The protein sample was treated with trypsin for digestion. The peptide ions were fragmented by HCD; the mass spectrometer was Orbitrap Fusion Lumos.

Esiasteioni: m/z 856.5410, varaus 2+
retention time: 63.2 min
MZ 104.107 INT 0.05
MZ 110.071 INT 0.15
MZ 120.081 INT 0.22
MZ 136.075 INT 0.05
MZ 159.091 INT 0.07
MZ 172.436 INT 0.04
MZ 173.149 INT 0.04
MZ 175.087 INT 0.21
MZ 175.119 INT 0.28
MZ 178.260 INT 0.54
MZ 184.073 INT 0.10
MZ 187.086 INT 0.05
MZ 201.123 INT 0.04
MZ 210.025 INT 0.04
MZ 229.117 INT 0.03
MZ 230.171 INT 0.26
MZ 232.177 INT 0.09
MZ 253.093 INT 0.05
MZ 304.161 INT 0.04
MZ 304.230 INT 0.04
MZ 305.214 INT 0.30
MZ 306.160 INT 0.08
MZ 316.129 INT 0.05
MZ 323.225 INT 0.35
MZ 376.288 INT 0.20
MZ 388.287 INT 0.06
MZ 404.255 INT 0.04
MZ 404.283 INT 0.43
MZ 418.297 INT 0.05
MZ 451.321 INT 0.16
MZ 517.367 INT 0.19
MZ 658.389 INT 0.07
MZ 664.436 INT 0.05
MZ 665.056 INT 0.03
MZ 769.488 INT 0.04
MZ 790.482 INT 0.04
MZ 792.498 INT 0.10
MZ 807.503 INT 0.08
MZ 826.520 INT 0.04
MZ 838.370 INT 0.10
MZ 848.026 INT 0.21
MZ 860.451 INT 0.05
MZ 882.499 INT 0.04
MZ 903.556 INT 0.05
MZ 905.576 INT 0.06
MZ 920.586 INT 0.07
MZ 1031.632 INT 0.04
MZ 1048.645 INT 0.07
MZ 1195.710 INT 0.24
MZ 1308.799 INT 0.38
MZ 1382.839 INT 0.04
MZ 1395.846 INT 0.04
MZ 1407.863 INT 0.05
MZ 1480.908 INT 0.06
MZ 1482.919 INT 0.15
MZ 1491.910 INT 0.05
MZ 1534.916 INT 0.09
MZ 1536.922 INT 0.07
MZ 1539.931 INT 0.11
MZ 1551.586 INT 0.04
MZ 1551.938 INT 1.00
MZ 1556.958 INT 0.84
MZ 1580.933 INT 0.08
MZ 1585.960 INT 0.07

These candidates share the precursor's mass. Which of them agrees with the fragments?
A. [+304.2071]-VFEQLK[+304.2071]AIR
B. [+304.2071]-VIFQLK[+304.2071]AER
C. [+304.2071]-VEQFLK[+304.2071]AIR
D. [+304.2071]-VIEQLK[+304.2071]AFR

Answer: B, [+304.2071]-VIFQLK[+304.2071]AER.

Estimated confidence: 99%
Assignments: 120.081 = imm(F), 175.119 = y1, 304.161 = y2, 305.214 = intact tag, 376.288 = a1, 404.255 = y4 2+, 404.283 = b1, 517.367 = b2, 664.436 = b3, 769.488 = b8 2+, 790.482 = y4-NH3, 792.498 = b4, 807.503 = y4, 848.026 = p-NH3 2+, 903.556 = y5-NH3, 905.576 = b5, 920.586 = y5, 1048.645 = y6, 1195.710 = y7, 1308.799 = y8